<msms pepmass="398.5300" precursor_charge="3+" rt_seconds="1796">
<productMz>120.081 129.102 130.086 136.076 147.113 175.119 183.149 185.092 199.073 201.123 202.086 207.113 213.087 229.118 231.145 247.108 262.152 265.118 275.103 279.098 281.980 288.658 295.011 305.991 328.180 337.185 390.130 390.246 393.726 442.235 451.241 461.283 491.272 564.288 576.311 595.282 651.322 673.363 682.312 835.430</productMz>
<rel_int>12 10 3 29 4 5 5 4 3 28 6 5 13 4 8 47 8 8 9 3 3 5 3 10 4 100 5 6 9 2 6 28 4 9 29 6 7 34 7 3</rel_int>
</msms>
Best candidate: EYDLPDAKSR
Posterior probability: 90%
PTMs: none | Calculated mass: 1192.5724 Da | Cleavages seen: 8 of 9 | From protein: Outer dynein arm-docking complex subunit 4 (ODAD4, Q96NG3) | Taxon: Homo sapiens
Peaks accounted for:
  136.076 Y immonium
  175.119 y(1)
  185.092 internal PD-CO
  201.123 internal DL-CO
  213.087 internal PD
  229.118 internal DL
  231.145 y(4)++
  262.152 y(2)
  265.118 a(2)
  275.103 b(2)-H2O
  279.098 internal YD
  288.658 y(5)++
  328.180 y(6)-H2O++
  337.185 y(6)++
  390.130 b(3)-H2O
  390.246 y(3)
  393.726 y(7)++
  442.235 y(8)-H2O++
  451.241 y(8)++
  461.283 y(4)
  576.311 y(5)
  673.363 y(6)

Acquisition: Source organism: Homo sapiens. Digestion of the proteins employed trypsin. These are HCD spectra.